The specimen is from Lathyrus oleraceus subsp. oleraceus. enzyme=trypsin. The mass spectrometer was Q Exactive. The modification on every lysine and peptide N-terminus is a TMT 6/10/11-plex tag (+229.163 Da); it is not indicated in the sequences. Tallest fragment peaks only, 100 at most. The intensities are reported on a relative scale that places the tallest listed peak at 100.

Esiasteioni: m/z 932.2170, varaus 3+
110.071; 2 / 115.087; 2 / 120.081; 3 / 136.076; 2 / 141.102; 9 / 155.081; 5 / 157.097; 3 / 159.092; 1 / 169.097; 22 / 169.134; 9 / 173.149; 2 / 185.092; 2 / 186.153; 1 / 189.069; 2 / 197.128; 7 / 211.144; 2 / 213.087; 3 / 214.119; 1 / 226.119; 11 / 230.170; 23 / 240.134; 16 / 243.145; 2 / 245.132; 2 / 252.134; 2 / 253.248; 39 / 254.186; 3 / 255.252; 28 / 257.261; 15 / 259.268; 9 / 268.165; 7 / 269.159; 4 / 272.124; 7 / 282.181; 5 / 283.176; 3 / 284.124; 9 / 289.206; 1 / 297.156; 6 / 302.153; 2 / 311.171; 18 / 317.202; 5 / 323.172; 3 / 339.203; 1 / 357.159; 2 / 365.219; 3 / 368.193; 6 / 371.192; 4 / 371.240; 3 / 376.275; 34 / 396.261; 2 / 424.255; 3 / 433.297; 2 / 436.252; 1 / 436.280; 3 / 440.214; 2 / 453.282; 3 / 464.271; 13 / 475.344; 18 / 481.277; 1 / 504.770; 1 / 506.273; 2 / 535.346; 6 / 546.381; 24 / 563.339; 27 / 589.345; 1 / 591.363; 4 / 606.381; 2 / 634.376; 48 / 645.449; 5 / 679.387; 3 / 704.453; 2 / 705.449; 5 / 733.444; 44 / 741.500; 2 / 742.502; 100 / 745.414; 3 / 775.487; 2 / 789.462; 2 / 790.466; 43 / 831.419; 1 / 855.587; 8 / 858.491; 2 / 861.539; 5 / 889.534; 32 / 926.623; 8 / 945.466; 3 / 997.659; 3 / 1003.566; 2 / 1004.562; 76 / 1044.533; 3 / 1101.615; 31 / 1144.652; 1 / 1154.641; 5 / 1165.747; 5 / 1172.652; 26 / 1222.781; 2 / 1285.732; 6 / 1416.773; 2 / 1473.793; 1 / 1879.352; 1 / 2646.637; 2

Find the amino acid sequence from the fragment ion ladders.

Precursor (3+) at m/z 932.2170: neutral mass 2793.629 Da.

y ladder, read from the C-terminal end, beginning with water plus a proton (19.018):
y1 376.275: +357.257 = K(+229.16)
y2 475.344: +99.069 = V
y3 546.381: +71.037 = A
y4 645.449: +99.068 = V
y5 742.502: +97.053 = P
y6 855.587: +113.085 = L/I
y7 926.623: +71.036 = A
y8 997.659: +71.036 = A
y10 1165.747: +168.088 = a gap (could be A + P, in either order)
y11 1222.781: +57.034 = G
From the last y ion up to MH+: 1571.86 = an unassigned stretch

Stepping through the b ions from the N-terminus, beginning from a proton (1.007):
b1 317.202: +316.195 = S with the terminal +229.16
b2 464.271: +147.069 = F
b3 563.339: +99.068 = V
b4 634.376: +71.037 = A
b5 733.444: +99.068 = V
b6 790.466: +57.022 = G
b7 889.534: +99.068 = V
b8 1004.562: +115.028 = D
b9 1101.615: +97.053 = P
b10 1172.652: +71.037 = A
b11 1285.732: +113.080 = L/I
b12 1416.773: +131.041 = M
b13 1473.793: +57.020 = G

The complement of y 1222.781 lies 99.07 from b 1473.793: V

Partial sequence: SFVAVGVDPALMGVG[168.088 Da]AALPVAVK. L = Leu or Ile.

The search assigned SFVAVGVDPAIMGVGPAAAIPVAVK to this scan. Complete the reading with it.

PA accounts for the 168.088 gap (calc. 168.090).
Peptide mass: 2793.623 Da (calculated).

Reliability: 99%
What each peak is: 120.081 is F immonium, 141.102 is internal PA-CO, 155.081 is internal GP, 157.097 is internal VG, 169.097 is internal PA, 169.134 is internal PV-CO, 185.092 is internal DP-CO, 189.069 is internal MG, 197.128 is internal PV, 211.144 is internal IP, 213.087 is internal DP, 214.119 is internal GVG, 226.119 is internal GPA, 230.170 is cleaved tag, 240.134 is internal PAA, 245.132 is internal IM, 268.165 is internal PVA, 272.124 is internal GVD, 282.181 is internal PAI, 284.124 is internal DPA, 289.206 is a1, 297.156 is internal GPAA, 302.153 is internal IMG, 311.171 is internal GVGP, 317.202 is b1, 371.192 is internal VGVD, 376.275 is y1, 424.255 is internal PAAAI, 436.280 is a2, 464.271 is b2, 475.344 is y2, 535.346 is a3, 546.381 is y3, 563.339 is b3, 606.381 is a4, 634.376 is b4, 645.449 is y4, 705.449 is a5, 733.444 is b5, 742.502 is y5, 790.466 is b6, 855.587 is y6, 861.539 is a7, 889.534 is b7, 926.623 is y7, 997.659 is y8, 1004.562 is b8, 1101.615 is b9, 1144.652 is a10, 1154.641 is b10-H2O, 1165.747 is y10, 1172.652 is b10, 1222.781 is y11, 1285.732 is b11, 1416.773 is b12, 1473.793 is b13